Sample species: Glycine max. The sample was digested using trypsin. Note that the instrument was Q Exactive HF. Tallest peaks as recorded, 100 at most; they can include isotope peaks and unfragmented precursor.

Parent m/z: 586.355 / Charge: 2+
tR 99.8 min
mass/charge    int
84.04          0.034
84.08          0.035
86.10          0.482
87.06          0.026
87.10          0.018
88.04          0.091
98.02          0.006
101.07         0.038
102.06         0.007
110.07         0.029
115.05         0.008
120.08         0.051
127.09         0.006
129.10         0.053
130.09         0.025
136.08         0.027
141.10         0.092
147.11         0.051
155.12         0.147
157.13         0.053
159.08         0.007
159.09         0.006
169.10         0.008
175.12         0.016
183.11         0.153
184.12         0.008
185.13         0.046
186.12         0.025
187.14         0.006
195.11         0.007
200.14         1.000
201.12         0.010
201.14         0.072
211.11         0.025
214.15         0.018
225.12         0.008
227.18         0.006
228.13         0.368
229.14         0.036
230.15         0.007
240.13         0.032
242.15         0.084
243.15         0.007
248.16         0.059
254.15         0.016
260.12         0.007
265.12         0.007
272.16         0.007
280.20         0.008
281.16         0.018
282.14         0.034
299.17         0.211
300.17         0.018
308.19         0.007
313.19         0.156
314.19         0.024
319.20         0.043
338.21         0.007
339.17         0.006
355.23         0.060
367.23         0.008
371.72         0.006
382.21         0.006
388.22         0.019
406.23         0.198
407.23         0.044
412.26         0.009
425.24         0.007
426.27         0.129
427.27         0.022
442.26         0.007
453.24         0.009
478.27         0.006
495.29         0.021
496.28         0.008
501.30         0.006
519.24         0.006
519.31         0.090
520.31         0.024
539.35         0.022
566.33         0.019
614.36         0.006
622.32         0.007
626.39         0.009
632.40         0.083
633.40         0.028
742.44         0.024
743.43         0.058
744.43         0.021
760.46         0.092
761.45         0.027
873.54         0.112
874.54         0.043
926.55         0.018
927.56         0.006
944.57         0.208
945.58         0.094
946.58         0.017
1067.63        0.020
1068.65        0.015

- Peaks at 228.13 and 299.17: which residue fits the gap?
  Taking the difference yields 71.04, in agreement with alanine (A), residue mass 71.04.

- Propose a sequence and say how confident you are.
  NIAIQLISATK
Reliability: very high, 99%

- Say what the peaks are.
  * 147.11 = y1
* 248.16 = y2
* 319.20 = y3
* 406.23 = y4
* 519.31 = y5
* 632.40 = y6
* 760.46 = y7
* 873.54 = y8
* 944.57 = y9
* 228.13 = b2
* 299.17 = b3
* 412.26 = b4
* 129.10 = y1-H2O
* 130.09 = y1-NH3
* 230.15 = y2-H2O
* 388.22 = y4-H2O
* 501.30 = y5-H2O
* 742.44 = y7-H2O
* 743.43 = y7-NH3
* 371.72 = y7-H2O^2
* 211.11 = b2-NH3
* 281.16 = b3-H2O
* 282.14 = b3-NH3
* 87.06 = a1
* 200.14 = a2
* 157.13 = int IA-CO
* 159.08 = int SA
* 183.11 = int IS-H2O
* 185.13 = int IA
* 201.12 = int IS
* 214.15 = int IQ-CO
* 227.18 = int LI
* 242.15 = int IQ
* 254.15 = int ISA-H2O
* 260.12 = int SAT
* 272.16 = int ISA
* 313.19 = int AIQ
* 355.23 = int IQL
* 426.27 = int IAIQ
* 442.26 = int QLIS
* 84.04 = immonium Q-NH3
* 84.08 = immonium K-NH3
* 86.10 = immonium L/I
* 101.07 = immonium Q
* 87.10 = immonium L/I iso1
* 184.12 = int IS-H2O iso1
* 201.14 = a2 iso1
* 229.14 = b2 iso1
* 243.15 = int IQ iso1
* 300.17 = b3 iso1
* 314.19 = int AIQ iso1
* 407.23 = y4 iso1
* 427.27 = int IAIQ iso1
* 520.31 = y5 iso1
* 633.40 = y6 iso1
* 874.54 = y8 iso1
* 945.58 = y9 iso1
* 946.58 = y9 iso2